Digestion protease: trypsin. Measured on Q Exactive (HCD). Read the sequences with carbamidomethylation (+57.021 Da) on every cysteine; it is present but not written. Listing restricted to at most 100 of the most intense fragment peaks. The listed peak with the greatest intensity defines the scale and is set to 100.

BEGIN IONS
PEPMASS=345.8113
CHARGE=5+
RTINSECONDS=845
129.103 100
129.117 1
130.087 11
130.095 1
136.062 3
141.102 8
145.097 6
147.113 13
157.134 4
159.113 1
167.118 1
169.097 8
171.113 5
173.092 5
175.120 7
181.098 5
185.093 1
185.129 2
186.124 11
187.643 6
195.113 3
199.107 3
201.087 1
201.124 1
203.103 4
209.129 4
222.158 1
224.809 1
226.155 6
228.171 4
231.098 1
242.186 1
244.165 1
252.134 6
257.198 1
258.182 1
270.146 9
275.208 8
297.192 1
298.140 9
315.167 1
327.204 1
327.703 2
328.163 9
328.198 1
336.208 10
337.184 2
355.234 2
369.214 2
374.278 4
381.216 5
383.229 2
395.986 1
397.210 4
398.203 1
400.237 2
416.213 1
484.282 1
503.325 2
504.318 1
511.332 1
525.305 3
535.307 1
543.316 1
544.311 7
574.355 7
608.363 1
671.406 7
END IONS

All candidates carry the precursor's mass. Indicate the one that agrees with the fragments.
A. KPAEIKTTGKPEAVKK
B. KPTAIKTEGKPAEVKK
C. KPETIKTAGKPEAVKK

B, KPTAIKTEGKPAEVKK. Ion types: b and y; matched: 10 for A, 12 for B and 9 for C.

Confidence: 99%
Annotation:
* 129.10 = y1-H2O
* 147.11 = y1
* 130.09 = y1-NH3
* 336.21 = y6++
* 298.14 = internal PAE
* 270.15 = internal PTA
* 275.21 = y2
* 671.41 = y6
* 574.36 = y5
* 187.64 = y3++
* 226.16 = b2
* 252.13 = internal PTA-H2O
* 381.22 = b4-NH3
* 374.28 = y3
* 397.21 = internal PAEV
* 209.13 = b2-NH3
* 525.31 = internal PAEVK
* 383.23 = internal PTAI
* 503.33 = y4
* 257.20 = y2-H2O
* 327.20 = b3
* 315.17 = internal EGK
* 511.33 = b5
* 258.18 = y2-NH3
* 484.28 = b14+++
* 297.19 = internal KPA
* 535.31 = y10-NH3++
* 416.21 = internal KTEG